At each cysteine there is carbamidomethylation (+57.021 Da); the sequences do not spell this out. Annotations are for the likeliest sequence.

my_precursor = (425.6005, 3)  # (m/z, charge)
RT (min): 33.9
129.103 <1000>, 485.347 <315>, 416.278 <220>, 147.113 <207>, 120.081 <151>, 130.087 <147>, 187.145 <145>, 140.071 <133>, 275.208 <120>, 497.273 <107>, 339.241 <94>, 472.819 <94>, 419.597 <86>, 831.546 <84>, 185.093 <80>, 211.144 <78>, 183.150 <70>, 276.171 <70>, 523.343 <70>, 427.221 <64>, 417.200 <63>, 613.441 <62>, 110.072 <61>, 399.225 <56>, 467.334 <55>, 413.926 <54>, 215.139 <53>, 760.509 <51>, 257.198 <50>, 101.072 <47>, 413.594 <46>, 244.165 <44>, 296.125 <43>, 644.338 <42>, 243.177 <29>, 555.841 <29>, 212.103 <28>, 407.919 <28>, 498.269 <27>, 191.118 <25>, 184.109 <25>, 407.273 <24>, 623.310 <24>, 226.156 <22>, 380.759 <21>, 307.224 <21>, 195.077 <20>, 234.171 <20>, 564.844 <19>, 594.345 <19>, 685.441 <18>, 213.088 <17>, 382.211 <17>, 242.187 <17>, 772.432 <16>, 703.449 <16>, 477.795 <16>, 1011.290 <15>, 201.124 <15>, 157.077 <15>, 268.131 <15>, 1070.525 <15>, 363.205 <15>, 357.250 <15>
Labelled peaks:
a1 101.072
F immonium 120.081
y1-H2O 129.103
y1-NH3 130.087
y1 147.113
int PI-CO 183.150
int TL-CO 187.145
int PI 211.144
b2-H2O 212.103
b2-NH3 213.088
int TL 215.139
int KP 226.156
int IK 242.187
y4++ 243.177
y2-H2O 257.198
y2 275.208
int FK 276.171
y5++ 307.224
int KPI 339.241
y6++ 380.759
y7++ 416.278
p-H2O+++ 419.597
b4-NH3 427.221
y4-H2O 467.334
y8++ 472.819
y4 485.347
b5-H2O 497.273
y9++ 523.343
b10-H2O++ 555.841
b10++ 564.844
y5 613.441
b6-H2O 644.338
y6 760.509
b7-H2O 772.432
y7 831.546
Peptide call: QTTLAFKPIKK - 0.99
Chemical formula: C60H103N15O15 | Calculated mass: 1273.7758 Da | Precursor mass error: +3.0 ppm | Share of listed intensity explained: 79% | Precursor neutral mass: 1273.780 Da | Residues the ladder does not order: Q1-T2, P8-I9

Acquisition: The sample was obtained from Homo sapiens. Proteins were digested with trypsin. MS/MS fragmentation: HCD.